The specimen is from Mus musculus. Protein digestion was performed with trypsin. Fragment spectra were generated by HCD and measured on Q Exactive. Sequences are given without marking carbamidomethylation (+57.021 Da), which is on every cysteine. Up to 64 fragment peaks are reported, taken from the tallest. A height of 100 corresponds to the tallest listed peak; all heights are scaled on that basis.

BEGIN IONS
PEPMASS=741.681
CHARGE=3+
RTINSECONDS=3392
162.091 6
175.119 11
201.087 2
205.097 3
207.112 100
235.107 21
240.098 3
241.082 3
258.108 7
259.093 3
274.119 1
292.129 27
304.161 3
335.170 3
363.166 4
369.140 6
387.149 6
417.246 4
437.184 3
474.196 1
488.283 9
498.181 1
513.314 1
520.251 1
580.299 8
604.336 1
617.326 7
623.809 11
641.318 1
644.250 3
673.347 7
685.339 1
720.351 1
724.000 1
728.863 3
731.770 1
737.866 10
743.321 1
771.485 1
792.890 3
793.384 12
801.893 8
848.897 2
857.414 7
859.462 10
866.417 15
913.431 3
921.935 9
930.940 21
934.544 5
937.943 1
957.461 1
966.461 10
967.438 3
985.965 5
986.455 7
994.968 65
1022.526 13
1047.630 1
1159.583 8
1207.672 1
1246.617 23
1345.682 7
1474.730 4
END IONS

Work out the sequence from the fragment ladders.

Precursor at m/z 741.681 and 3+, hence neutral mass 2222.021 Da.

For the y series, read from the C-terminus and start from water plus a proton (19.018):
y1 175.119: +156.101 = R
y2 304.161: +129.042 = E
y3 417.246: +113.085 = L/I
y4 488.283: +71.037 = A
y5 617.326: +129.043 = E
y? 859.462: +242.136 = a gap consistent with E + L/I, or K + N
y? 1022.526: +163.064 = Y
y? 1159.583: +137.057 = H
y? 1246.617: +87.034 = S
y? 1345.682: +99.065 = V
y? 1474.730: +129.048 = E
Whole peptide (MH+) minus the last y ion: 748.30 = an unassigned stretch

Beginning at a proton (1.007), read the b ions from the N-terminus:
b2 235.107: +234.100 = a gap consistent with A + Y, or F + S, or H + P
b3 292.129: +57.022 = G
b4 363.166: +71.037 = A

The complement of y 1474.730 lies 386.14 from b 363.166: an unassigned stretch

That gives <234.100>GA<386.14>EVSHY<242.136>EALER; these steps do not settle the rest. I and L are not distinguished.

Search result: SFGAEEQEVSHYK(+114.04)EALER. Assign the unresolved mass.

The gap of 234.100 is SF, calculated 234.100.
The gap of 386.14 is EEQ, calculated 386.144.
The gap of 242.136 is K(+114.04), calculated 242.138.
The whole peptide comes to 2222.024 Da, against 2222.021 measured.

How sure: 99%
Explained peaks: 175.119: y1, 304.161: y2, 417.246: y3, 488.283: y4, 617.326: y5, 859.462: y6, 1022.526: y7, 1159.583: y8, 580.299: y8^2+, 1246.617: y9, 623.809: y9^2+, 1345.682: y10, 673.347: y10^2+, 1474.730: y11, 737.866: y11^2+, 801.893: y12^2+, 866.417: y13^2+, 930.940: y14^2+, 966.461: y15^2+, 994.968: y16^2+, 235.107: b2, 292.129: b3, 363.166: b4, 728.863: y11-H2O^2+, 792.890: y12-H2O^2+, 793.384: y12-NH3^2+, 857.414: y13-H2O^2+, 921.935: y14-H2O^2+, 957.461: y15-H2O^2+, 985.965: y16-H2O^2+, 986.455: y16-NH3^2+, 274.119: b3-H2O, 474.196: b5-H2O, 207.112: a2, 335.170: a4, 201.087: int(AE), 205.097: int(FG), 240.098: int(EQ-H2O), 241.082: int(EE-H2O), 258.108: int(EQ), 259.093: int(EE), 369.140: int(EEQ-H2O), 387.149: int(EEQ)
Likely interfering peptide: LYCIYVAIGQKR [z=2] - 437.184: b3, 771.485: y7, 934.544: y8, 1047.630: y9